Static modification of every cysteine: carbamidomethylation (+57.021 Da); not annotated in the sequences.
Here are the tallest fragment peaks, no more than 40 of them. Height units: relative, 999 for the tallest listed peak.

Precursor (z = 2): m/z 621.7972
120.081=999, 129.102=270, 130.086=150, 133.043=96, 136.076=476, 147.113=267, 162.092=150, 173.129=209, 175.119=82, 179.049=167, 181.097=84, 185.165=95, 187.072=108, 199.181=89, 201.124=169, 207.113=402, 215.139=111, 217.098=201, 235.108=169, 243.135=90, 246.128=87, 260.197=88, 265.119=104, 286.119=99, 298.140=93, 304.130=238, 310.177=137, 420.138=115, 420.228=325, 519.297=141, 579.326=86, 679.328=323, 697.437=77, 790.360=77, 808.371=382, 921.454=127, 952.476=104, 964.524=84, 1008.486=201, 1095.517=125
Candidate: FSSLECVCIK
P(correct): 99%
Lower-ranked matches: none
Precursor mass error: +1.1 ppm
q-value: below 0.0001
Protein: Oxidoreductase, short chain dehydrogenase/reductase family protein (HMPREF0397_1018, D5RCT3)
Organism: Fusobacterium nucleatum
Order taken from the database: none
Peak assignments: 120.081 is imm(F), 207.113 is a2, 808.371 is y6, 420.228 is y3, 679.328 is y5, 129.102 is y1-H2O, 147.113 is y1, 304.130 is b3-H2O, 173.129 is int(SL-CO), 217.098 is b2-H2O, 1008.486 is y8, 235.108 is b2, 201.124 is int(SL), 130.086 is y1-NH3, 519.297 is y4, 921.454 is y7, 1095.517 is y9, 420.138 is int(CVC), 215.139 is int(LE-CO), 133.043 is imm(C(cam)), 243.135 is int(LE), 260.197 is y2, 790.360 is y6-H2O

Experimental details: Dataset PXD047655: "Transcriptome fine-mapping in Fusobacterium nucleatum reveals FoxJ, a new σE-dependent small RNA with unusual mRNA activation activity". Sample from Fusobacterium nucleatum subsp. nucleatum ATCC 23726. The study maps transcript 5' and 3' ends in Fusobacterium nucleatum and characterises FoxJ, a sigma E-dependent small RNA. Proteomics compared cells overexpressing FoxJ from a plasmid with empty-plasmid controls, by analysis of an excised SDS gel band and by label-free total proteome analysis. Sample conditions: strain: ATCC 23726; material: cells; genome: NZ_CP028109.1. Cleaved with trypsin. How were the spectra acquired? On Orbitrap Fusion, using HCD.